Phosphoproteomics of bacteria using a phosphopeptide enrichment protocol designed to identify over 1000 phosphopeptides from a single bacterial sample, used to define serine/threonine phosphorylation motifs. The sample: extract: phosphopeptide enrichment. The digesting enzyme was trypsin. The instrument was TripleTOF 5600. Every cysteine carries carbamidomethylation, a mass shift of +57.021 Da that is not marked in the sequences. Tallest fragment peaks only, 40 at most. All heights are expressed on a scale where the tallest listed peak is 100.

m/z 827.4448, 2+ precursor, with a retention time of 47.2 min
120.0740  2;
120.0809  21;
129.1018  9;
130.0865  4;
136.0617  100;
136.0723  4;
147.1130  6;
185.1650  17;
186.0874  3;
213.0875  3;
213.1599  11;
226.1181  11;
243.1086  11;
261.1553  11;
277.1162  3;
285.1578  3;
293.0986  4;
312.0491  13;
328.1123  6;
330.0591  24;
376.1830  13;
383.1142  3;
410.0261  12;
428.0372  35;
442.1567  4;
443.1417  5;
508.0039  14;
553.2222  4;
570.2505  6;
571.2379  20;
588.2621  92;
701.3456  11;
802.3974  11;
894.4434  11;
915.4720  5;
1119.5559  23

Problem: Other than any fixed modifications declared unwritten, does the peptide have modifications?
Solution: No.

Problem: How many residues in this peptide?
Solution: Length: 15 residues.

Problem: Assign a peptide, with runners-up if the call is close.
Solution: LVGQNQVITIPDDNK
How sure: confident, 99%

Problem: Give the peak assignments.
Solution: y1-H2O (129.1018), y1-NH3 (130.0865), y1 (147.1130), a2 (185.1650), b2 (213.1599), y2 (261.1553), int. VGQ (285.1578), int. PDD (328.1123), y3 (376.1830), int. PDDN (442.1567), y5-H2O (570.2505), y5-NH3 (571.2379), y5 (588.2621), y6 (701.3456), y7 (802.3974), y8 (915.4720)

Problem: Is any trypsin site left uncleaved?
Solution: Missed cleavages: none.